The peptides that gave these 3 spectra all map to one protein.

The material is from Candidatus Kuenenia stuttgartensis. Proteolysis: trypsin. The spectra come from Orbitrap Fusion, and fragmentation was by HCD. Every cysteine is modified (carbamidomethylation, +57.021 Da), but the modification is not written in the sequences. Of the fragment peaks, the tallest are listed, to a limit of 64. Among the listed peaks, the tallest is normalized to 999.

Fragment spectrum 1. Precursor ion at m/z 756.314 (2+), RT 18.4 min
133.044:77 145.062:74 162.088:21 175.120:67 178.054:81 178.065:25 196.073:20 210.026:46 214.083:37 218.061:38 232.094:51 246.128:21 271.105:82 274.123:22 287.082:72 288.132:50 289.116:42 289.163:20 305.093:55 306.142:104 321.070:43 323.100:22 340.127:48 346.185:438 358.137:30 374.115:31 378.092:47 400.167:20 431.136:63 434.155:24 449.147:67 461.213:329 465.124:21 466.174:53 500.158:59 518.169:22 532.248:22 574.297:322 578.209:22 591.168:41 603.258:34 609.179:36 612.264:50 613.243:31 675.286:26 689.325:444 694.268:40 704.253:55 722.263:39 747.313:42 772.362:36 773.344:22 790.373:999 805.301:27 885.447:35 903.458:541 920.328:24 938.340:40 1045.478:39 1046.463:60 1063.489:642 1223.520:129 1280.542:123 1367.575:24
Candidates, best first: {"SGSGCCLTDIDGNR": "almost certain"}
Peak annotations:
133.044 77 Imm-C(cam)
145.062 74 b2
162.088 21 ?
175.120 67 y1
178.054 81 ?
178.065 25 ?
196.073 20 ?
210.026 46 ?
214.083 37 b3-H2O
218.061 38 GC internal
232.094 51 b3
246.128 21 CL-CO internal
271.105 82 b4-H2O
274.123 22 CL internal
287.082 72 SGC-H2O internal
288.132 50 ?
289.116 42 b4
289.163 20 y2
305.093 55 SGC internal
306.142 104 ?
321.070 43 CC internal
323.100 22 ?
340.127 48 ?
346.185 438 y3
358.137 30 ?
374.115 31 ?
378.092 47 GCC internal
400.167 20 ?
431.136 63 b5-H2O
434.155 24 CCL internal
449.147 67 b5
461.213 329 y4
465.124 21 SGCC internal
466.174 53 ?
500.158 59 ?
518.169 22 ?
532.248 22 y9++
574.297 322 y5
578.209 22 ?
591.168 41 b6-H2O
603.258 34 y10-H2O++
609.179 36 b6
612.264 50 y10++
613.243 31 ?
675.286 26 y12-H2O++
689.325 444 y6
694.268 40 a7
704.253 55 b7-H2O
722.263 39 b7
747.313 42 prec-H2O++
772.362 36 y7-H2O
773.344 22 y7-NH3
790.373 999 y7
805.301 27 b8-H2O
885.447 35 y8-H2O
903.458 541 y8
920.328 24 b9-H2O
938.340 40 b9
1045.478 39 y9-H2O
1046.463 60 y9-NH3
1063.489 642 y9
1223.520 129 y10
1280.542 123 y11
1367.575 24 y12

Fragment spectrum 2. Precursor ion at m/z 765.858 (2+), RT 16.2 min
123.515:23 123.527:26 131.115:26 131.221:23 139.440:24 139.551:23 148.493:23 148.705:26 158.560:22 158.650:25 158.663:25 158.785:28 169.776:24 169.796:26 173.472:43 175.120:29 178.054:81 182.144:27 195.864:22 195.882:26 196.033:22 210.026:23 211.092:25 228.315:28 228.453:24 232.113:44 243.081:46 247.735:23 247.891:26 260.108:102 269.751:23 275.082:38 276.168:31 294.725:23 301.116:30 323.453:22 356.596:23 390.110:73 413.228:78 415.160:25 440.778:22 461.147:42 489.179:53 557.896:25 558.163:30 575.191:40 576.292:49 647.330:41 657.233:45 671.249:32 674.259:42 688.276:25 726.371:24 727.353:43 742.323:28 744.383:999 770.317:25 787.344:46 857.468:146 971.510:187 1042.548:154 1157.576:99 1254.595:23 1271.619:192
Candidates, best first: {"VCNDANIPAYHTR": "almost certain"}
Peak annotations:
123.515 23 ?
123.527 26 ?
131.115 26 ?
131.221 23 ?
139.440 24 ?
139.551 23 ?
148.493 23 ?
148.705 26 ?
158.560 22 ?
158.650 25 ?
158.663 25 ?
158.785 28 ?
169.776 24 ?
169.796 26 ?
173.472 43 ?
175.120 29 y1
178.054 81 ?
182.144 27 ?
195.864 22 ?
195.882 26 ?
196.033 22 ?
210.026 23 ?
211.092 25 ?
228.315 28 ?
228.453 24 ?
232.113 44 a2
243.081 46 ?
247.735 23 ?
247.891 26 ?
260.108 102 b2
269.751 23 ?
275.082 38 CN internal
276.168 31 y2
294.725 23 ?
301.116 30 NDA internal
323.453 22 ?
356.596 23 ?
390.110 73 CND internal
413.228 78 y3
415.160 25 NDAN internal
440.778 22 ?
461.147 42 CNDA internal
489.179 53 b4
557.896 25 ?
558.163 30 ?
575.191 40 ?
576.292 49 y4
647.330 41 y5
657.233 45 b6-NH3
671.249 32 ?
674.259 42 b6
688.276 25 ?
726.371 24 y6-H2O
727.353 43 y6-NH3
742.323 28 ?
744.383 999 y6
770.317 25 b7-NH3
787.344 46 b7
857.468 146 y7
971.510 187 y8
1042.548 154 y9
1157.576 99 y10
1254.595 23 y11-NH3
1271.619 192 y11

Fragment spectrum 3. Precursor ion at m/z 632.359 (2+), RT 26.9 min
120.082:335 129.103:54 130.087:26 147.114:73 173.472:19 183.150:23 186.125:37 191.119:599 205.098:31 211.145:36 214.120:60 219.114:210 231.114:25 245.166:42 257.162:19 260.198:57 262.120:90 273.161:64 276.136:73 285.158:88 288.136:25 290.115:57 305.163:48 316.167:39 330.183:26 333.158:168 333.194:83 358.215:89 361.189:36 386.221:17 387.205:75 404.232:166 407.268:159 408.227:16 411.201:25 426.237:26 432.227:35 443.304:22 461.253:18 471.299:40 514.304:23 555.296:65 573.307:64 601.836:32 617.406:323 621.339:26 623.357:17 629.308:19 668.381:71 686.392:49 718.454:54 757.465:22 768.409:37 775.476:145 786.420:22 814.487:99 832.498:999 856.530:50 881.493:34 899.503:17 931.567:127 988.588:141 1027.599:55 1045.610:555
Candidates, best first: {"AFGGVGGTPIFIK": "almost certain"}
Peak annotations:
120.082 335 Imm-F
129.103 54 y1-H2O
130.087 26 y1-NH3
147.114 73 y1
173.472 19 ?
183.150 23 PI-CO internal
186.125 37 ?
191.119 599 a2
205.098 31 FG internal
211.145 36 PI internal
214.120 60 GGV internal
219.114 210 b2
231.114 25 ?
245.166 42 ?
257.162 19 ?
260.198 57 y2
262.120 90 FGG internal
273.161 64 ?
276.136 73 b3
285.158 88 ?
288.136 25 ?
290.115 57 ?
305.163 48 a4
316.167 39 ?
330.183 26 ?
333.158 168 b4
333.194 83 ?
358.215 89 PIF internal
361.189 36 FGGV internal
386.221 17 ?
387.205 75 ?
404.232 166 a5
407.268 159 y3
408.227 16 ?
411.201 25 ?
426.237 26 ?
432.227 35 b5
443.304 22 ?
461.253 18 ?
471.299 40 PIFI internal
514.304 23 y11-H2O++
555.296 65 ?
573.307 64 ?
601.836 32 ?
617.406 323 y5
621.339 26 ?
623.357 17 prec-H2O++
629.308 19 b8-H2O
668.381 71 ?
686.392 49 ?
718.454 54 y6
757.465 22 y7-H2O
768.409 37 ?
775.476 145 y7
786.420 22 ?
814.487 99 y8-H2O
832.498 999 y8
856.530 50 ?
881.493 34 ?
899.503 17 ?
931.567 127 y9
988.588 141 y10
1027.599 55 y11-H2O
1045.610 555 y11

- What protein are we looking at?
  Glutamate-1-semialdehyde 2,1-aminomutase (hemL, Q1Q3G1, Kuenenia stuttgartiensis).

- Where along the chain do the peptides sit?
  AFGGVGGTPIFIK (54-66), SGSGCCLTDIDGNR (67-80), VCNDANIPAYHTR (367-379).

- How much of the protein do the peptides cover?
  Coverage 9% (40/454 residues).